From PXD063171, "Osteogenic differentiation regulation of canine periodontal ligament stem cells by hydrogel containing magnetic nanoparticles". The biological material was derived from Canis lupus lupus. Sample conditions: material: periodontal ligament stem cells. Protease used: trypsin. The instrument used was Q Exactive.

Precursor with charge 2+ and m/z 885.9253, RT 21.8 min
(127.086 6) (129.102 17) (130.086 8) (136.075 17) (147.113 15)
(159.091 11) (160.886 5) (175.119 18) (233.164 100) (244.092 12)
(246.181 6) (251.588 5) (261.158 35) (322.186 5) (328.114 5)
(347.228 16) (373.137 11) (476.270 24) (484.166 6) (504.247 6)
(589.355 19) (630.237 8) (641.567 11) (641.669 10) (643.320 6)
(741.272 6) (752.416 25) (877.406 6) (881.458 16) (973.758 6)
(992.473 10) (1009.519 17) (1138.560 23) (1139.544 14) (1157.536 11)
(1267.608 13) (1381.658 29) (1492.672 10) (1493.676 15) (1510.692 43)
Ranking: {"FIENEEQEYIETVK": 0.99}
Modifications: none; Elemental formula: C79H119N17O29; Calculated monoisotopic mass: 1769.8360 Da; Share of listed intensity explained: 77%; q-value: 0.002; Neutral mass: 1769.836 Da; Residues whose order the peaks leave open: F1-I2
Fragment assignments: 233.164 = a2+, 1510.692 = y12+, 261.158 = b2+, 1381.658 = y11+, 752.416 = y6+, 476.270 = y4+, 1138.560 = y9+, 589.355 = y5+, 1009.519 = y8+, 136.075 = imm. Y, 129.102 = y1-H2O+, 881.458 = y7+, 347.228 = y3+, 147.113 = y1+, 1493.676 = y12-NH3+, 1267.608 = y10+, 244.092 = internal EN, 373.137 = internal ENE, 1492.672 = y12-H2O+, 130.086 = y1-NH3+, 877.406 = precursor-NH3++, 246.181 = y2+, 504.247 = b4+